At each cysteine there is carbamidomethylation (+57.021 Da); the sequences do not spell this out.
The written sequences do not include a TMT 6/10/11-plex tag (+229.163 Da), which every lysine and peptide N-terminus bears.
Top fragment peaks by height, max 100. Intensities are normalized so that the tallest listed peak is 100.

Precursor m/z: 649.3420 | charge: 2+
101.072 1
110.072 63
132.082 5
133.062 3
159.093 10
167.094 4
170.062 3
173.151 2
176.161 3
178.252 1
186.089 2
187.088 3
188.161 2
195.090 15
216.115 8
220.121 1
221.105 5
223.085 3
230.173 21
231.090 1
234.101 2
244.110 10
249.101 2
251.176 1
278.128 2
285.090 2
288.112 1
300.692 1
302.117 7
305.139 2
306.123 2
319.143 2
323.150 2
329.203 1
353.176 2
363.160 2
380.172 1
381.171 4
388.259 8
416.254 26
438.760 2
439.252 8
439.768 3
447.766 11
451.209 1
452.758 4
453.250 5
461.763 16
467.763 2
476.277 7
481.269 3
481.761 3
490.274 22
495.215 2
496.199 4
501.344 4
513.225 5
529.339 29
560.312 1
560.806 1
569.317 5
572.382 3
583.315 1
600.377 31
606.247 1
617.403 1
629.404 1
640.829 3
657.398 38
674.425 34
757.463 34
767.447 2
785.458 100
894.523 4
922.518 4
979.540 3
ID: WLAGQHGWN
Reliability: confident
Runners-up: none in contention
Mods: only the fixed ones | Formula: C58[13C]4H85N16[15N]O14 | Monoisotopic mass: 1296.6566 Da | Cleavages seen: 8 of 8 | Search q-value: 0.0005 | Species: Desulfitobacterium hafniense | Observed mass: 1296.669 Da
Explained peaks: 101.07 immonium Q, 110.07 immonium H, 133.06 y1, 159.09 immonium W, 167.09 HG-CO internal, 186.09 GQ internal, 195.09 HG internal, 216.12 GW-CO internal, 230.17 cleaved tag, 244.11 GW internal, 302.12 y2-NH3, 319.14 y2, 323.15 GQH internal, 380.17 GQHG internal, 381.17 HGW internal, 388.26 a1, 416.25 b1, 452.76 b6-H2O++, 453.25 b6-NH3++, 461.76 b6++, 481.27 b7-H2O++, 481.76 b7-NH3++, 490.27 b7++, 495.22 y4-H2O, 496.20 y4-NH3, 501.34 a2, 513.23 y4, 529.34 b2, 572.38 a3, 583.32 b8++, 600.38 b3, 629.40 a4, 640.83 precursor-NH3++, 657.40 b4, 757.46 a5, 767.45 b5-H2O, 785.46 b5, 894.52 a6, 922.52 b6, 979.54 b7

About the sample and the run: Sample species: Desulfitobacterium hafniense DCB-2. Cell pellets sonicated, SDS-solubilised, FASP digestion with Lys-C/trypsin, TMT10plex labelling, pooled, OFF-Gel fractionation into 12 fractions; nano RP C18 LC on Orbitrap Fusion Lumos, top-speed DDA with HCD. Recorded for this sample: strain: DCB-2; material: cells; extract: OFF-Gel peptide fraction; fraction: 09. The peptides result from digestion with trypsin. Acquisition: HCD on Orbitrap Fusion Lumos.